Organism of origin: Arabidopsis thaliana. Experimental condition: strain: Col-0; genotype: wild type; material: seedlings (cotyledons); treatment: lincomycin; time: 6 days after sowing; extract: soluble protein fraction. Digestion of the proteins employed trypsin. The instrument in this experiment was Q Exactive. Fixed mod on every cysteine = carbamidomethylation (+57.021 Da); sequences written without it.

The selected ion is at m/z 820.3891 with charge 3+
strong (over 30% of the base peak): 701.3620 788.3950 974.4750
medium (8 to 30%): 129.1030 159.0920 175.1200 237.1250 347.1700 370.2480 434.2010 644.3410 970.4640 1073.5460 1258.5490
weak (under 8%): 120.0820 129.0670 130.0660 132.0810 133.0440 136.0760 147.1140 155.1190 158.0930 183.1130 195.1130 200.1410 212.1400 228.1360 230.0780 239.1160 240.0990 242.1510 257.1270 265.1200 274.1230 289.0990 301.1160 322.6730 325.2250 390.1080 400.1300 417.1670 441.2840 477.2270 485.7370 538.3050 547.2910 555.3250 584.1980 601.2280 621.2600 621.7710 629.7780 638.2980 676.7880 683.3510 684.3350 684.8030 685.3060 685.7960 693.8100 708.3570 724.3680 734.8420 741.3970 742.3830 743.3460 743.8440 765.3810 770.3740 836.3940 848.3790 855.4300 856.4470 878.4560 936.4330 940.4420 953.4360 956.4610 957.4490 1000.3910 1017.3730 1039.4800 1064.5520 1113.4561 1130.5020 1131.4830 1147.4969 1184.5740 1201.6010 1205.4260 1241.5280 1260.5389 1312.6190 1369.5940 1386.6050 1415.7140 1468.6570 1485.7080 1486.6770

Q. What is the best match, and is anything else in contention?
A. KIQANGENDCQQVWSGPLSGDR
Est. probability: 0.99
Other contenders: none close

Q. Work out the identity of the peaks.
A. imm C(cam) at 133.0440; y1-NH3+ at 158.0930; imm W at 159.0920; y1+ at 175.1200; internal QV-CO at 200.1410; b4-H2O++ at 212.1400; internal QV at 228.1360; internal ND at 230.0780; internal IQ at 242.1510; internal QQ at 257.1270; internal CQ at 289.0990; internal NGE at 301.1160; y6++ at 322.6730; y3+ at 347.1700; b3+ at 370.2480; internal NDC at 390.1080; y4+ at 434.2010; b4+ at 441.2840; b9-NH3++ at 477.2270; b9++ at 485.7370; b5-NH3+ at 538.3050; y5+ at 547.2910; b5+ at 555.3250; b11-NH3++ at 621.2600; b11++ at 629.7780; y6+ at 644.3410; y7-H2O+ at 683.3510; y7-NH3+ at 684.3350; b12-H2O++ at 684.8030; b12-NH3++ at 685.3060; b12++ at 693.8100; y7+ at 701.3620; b7-NH3+ at 724.3680; b13-NH3++ at 734.8420; b7+ at 741.3970; b13++ at 743.3460; b13++ isotope at 743.8440; y8-H2O+ at 770.3740; y8+ at 788.3950; b14++ at 836.3940; b8+ at 855.4300; b9-NH3+ at 953.4360; y9-H2O+ at 956.4610; y9-NH3+ at 957.4490; b9+ at 970.4640; y9+ at 974.4750; y10+ at 1073.5460; b10-NH3+ at 1113.4561; b10+ at 1130.5020; y11-NH3+ at 1184.5740; y11+ at 1201.6010; b11-NH3+ at 1241.5280; b11+ at 1258.5490; y12-NH3+ at 1312.6190; b12-NH3+ at 1369.5940; b12+ at 1386.6050; b13-NH3+ at 1468.6570

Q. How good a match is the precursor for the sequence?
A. Calculation gives m/z 820.3838, hence an error of +6.5 ppm.

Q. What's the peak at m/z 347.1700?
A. It is y3+ at m/z 347.1700: the last 3 residues (GDR), charge 1+.